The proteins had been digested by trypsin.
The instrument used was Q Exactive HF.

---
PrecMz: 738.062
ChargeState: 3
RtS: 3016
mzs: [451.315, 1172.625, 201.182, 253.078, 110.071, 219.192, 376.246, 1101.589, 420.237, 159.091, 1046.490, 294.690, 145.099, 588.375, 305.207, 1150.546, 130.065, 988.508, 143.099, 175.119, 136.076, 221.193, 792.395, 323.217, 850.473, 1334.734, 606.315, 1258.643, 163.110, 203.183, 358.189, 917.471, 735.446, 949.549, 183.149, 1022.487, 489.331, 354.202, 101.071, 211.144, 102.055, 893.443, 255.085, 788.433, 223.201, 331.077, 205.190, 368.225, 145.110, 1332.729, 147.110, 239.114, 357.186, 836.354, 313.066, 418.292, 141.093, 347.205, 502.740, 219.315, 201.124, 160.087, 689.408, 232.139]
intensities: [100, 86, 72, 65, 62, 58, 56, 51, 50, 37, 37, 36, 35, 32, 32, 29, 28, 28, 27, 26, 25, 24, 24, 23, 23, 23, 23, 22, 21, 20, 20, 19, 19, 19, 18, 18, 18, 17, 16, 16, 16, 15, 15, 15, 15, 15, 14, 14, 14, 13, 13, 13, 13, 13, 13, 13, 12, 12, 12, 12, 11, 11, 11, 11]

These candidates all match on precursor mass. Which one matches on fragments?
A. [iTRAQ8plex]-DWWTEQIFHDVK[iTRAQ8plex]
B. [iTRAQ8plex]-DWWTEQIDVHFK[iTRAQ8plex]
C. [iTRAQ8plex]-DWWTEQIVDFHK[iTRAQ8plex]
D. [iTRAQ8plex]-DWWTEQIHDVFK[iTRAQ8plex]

Which one? C, [iTRAQ8plex]-DWWTEQIVDFHK[iTRAQ8plex].

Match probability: 99%
Peak labels: imm Q 101.071; imm E 102.055; imm H 110.071; imm W 159.091; y2++ 294.690; y3++ 368.225; b1+ 420.237; y1+ 451.315; y2+ 588.375; b2+ 606.315; y3+ 735.446; b3+ 792.395; y4+ 850.473; b4+ 893.443; y5+ 949.549; b5+ 1022.487; b6+ 1150.546
Apparently also in the isolation window: [iTRAQ8plex]-ALAEAIQEATR/2 at m/z 738.92, with y1+ 175.119; y3+ 347.205; b2+ 489.331; b4+ 689.408; y8+ 917.471; y9+ 988.508; y10+ 1101.589